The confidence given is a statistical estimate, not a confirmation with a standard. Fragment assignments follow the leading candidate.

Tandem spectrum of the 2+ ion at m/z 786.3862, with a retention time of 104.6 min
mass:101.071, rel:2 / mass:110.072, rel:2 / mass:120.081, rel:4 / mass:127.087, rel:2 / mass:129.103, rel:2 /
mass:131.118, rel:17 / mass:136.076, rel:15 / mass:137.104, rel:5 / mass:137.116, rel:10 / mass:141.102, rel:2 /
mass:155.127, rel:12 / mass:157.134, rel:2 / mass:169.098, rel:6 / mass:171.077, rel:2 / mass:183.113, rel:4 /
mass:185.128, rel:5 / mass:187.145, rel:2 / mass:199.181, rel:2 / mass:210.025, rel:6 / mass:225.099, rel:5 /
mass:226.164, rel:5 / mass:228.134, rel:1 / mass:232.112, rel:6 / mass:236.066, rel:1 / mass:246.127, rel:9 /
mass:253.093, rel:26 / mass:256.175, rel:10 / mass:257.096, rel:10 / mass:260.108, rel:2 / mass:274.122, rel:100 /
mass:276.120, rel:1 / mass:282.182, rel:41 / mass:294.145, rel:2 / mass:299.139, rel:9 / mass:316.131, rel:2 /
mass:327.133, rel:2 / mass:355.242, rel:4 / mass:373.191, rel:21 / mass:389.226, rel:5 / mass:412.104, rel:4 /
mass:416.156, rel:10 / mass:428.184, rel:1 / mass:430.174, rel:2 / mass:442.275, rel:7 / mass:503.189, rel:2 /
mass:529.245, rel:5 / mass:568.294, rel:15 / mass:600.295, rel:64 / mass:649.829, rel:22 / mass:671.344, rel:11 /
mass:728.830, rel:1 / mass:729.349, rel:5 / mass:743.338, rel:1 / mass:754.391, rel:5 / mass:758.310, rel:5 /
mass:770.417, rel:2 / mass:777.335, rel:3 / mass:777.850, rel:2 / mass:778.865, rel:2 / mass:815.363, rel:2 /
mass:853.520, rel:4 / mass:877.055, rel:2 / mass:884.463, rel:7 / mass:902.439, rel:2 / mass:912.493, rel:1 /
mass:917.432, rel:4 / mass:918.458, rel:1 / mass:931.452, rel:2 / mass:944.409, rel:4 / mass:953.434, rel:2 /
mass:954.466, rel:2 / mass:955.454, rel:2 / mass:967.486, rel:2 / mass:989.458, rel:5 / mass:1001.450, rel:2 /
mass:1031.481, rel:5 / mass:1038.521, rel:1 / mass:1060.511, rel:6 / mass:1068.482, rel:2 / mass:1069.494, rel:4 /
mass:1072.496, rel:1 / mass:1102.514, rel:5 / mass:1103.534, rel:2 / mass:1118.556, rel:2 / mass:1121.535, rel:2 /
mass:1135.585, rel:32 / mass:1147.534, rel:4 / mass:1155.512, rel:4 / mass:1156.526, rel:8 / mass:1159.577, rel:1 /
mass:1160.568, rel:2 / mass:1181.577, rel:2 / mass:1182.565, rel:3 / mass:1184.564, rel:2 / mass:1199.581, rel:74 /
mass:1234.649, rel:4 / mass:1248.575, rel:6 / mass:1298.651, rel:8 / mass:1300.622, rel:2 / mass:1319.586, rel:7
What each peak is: b11+ (1156.526)
Candidate: (carb)-NDVPMSN(deam)VAALGVAGL 0.50; or (carb)-N(deam)DVPMSNVAALGVAGL 0.10
Measured neutral mass: 1570.758 Da

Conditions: Biological source: Homo sapiens. Precursors were fragmented using HCD.